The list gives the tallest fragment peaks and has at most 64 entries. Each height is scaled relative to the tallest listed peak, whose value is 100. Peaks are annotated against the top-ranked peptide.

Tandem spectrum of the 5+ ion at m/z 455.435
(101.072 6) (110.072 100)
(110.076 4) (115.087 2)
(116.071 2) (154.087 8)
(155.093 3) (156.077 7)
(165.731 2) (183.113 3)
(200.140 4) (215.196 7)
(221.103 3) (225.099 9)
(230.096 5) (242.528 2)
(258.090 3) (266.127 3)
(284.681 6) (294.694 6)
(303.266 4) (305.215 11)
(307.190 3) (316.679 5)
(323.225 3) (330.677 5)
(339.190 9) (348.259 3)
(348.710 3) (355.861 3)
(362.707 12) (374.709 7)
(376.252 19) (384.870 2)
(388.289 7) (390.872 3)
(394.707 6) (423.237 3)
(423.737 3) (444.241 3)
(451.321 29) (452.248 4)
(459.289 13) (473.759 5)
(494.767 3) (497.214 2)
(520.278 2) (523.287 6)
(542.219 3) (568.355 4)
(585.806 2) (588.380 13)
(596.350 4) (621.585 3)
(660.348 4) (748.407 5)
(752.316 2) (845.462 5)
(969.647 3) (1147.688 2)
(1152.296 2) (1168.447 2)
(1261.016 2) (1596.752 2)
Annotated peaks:
101.072 → imm(Q)
110.072 → imm(H)
225.099 → internal-SH
230.096 → internal-PC(cam)-CO
258.090 → internal-PC(cam)
266.127 → internal-HQ
294.694 → y2(2+)
305.215 → tag ion
330.677 → b3(2+)
348.259 → a1
374.709 → y3(2+)
376.252 → b1
390.872 → y7(3+)
394.707 → b4(2+)
423.237 → y4(2+)
444.241 → b5(2+)
451.321 → y1
459.289 → b2-CH4SO
473.759 → y5(2+)
494.767 → b6(2+)
523.287 → b2
585.806 → y7(2+)
588.380 → y2
596.350 → b3-CH4SO
660.348 → b3
748.407 → y3
845.462 → y4
First choice: (tmtpro)-AM(ox)HQVTDSHTPC(cam)HK(tmtpro)
Estimated probability: 99%
Modifications: a TMTpro tag on the N-terminus, oxidation on M2, carbamidomethylation on C12 and a TMTpro tag on K14 | Backbone bonds with an ion: 12 of 13 | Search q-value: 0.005 | Species: Homo sapiens | Neutral mass: 2272.139 Da | Residues the ladder does not order: S8-H9

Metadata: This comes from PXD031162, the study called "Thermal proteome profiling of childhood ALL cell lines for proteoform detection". Sample: Homo sapiens. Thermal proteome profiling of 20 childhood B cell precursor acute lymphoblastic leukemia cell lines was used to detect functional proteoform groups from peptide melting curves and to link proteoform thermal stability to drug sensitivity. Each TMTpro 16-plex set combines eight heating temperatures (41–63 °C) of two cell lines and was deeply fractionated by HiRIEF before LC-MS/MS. Sample details: material: cells; health: childhood B cell precursor acute lymphoblastic leukemia; extract: soluble protein after heat treatment; fraction: 55. Cleavage enzyme: trypsin. Spectra were acquired by HCD fragmentation; the instrument was Q Exactive HF.